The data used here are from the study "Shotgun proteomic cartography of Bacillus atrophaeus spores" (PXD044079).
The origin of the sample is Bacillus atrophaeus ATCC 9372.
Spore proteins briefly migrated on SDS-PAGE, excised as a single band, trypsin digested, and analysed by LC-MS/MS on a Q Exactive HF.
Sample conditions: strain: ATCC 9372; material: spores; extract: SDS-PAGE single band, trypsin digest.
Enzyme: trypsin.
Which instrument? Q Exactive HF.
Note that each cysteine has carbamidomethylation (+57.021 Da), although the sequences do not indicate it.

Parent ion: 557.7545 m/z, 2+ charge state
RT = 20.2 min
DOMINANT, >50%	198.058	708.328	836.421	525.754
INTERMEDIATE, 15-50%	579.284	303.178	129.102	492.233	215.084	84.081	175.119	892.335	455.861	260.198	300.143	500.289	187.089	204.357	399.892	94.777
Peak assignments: 84.08 imm(K-NH3) | 175.12 y1 | 215.08 b2-CH4SO | 303.18 y2 | 492.23 y7++ | 525.75 parent-CH4SO++ | 579.28 y4 | 708.33 y5 | 836.42 y6
Rank 1: MM[Oxidation]KEFEQR, probability 0.75; else M[Oxidation]MKEFEQR, probability 0.20
The peaks do not settle the modification site.
Protein: Trigger factor (tig, A0ABM5LZT8)
Residues: 316-323
Species: Bacillus atrophaeus